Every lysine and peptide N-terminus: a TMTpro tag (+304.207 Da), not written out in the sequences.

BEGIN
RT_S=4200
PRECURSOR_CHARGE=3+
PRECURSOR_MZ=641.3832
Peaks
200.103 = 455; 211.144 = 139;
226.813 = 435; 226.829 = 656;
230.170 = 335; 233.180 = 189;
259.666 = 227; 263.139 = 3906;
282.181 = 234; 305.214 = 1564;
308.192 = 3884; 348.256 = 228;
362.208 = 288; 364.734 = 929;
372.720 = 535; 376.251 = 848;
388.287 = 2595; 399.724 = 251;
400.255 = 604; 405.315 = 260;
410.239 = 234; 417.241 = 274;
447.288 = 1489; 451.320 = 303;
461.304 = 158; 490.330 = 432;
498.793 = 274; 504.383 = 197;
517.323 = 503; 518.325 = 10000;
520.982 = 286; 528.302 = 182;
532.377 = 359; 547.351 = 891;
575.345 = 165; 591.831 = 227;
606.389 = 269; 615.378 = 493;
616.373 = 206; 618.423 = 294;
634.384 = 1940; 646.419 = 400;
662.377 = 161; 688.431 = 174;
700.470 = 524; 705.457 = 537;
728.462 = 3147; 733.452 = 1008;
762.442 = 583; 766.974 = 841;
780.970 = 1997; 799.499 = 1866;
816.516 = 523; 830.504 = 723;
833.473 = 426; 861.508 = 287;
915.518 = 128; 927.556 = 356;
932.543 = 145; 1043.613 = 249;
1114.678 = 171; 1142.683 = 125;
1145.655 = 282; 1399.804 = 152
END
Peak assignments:
mz,ion
263.139,y2 +PF
362.208,y3 +V
376.251,b1 +A
447.288,b2 +A
518.325,b3 +A
615.378,b4 +P
728.462,b5 +I
799.499,b6 +A
927.556,b7 +Q
780.970,b10²⁺ +SNK
830.504,b11²⁺ +V
348.256,a1
490.330,a3
700.470,a5
200.103,AQ internal
211.144,PI internal
282.181,API internal
410.239,PIAQ internal
504.383,KV-CO internal
532.377,KV internal
547.351,NK internal
616.373,SNK-H2O internal
634.384,SNK internal
646.419,NKV internal
733.452,SNKV internal
762.442,QSNK internal
305.214,tag ion
Candidate: AAAPIAQSNKVPF
Conf.: firm
Mods: only the fixed ones
Formula: C76[13C]14H146N18[15N]4O23
Bond coverage: 9 of 12
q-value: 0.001
Protein: Branched-chain amino acid ABC transporter, amino acid-binding protein (Bd3385, Q6MHZ9)
Position in protein: 107-119
Species: Bdellovibrio bacteriovorus
Observed mass: 1921.128 Da
Cleavage: one end was not made by the enzyme
Residues whose order the peaks leave open: S8-K10, P12-F13

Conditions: Proteins were proteolysed with trypsin. The peptides were measured on Orbitrap Fusion Lumos.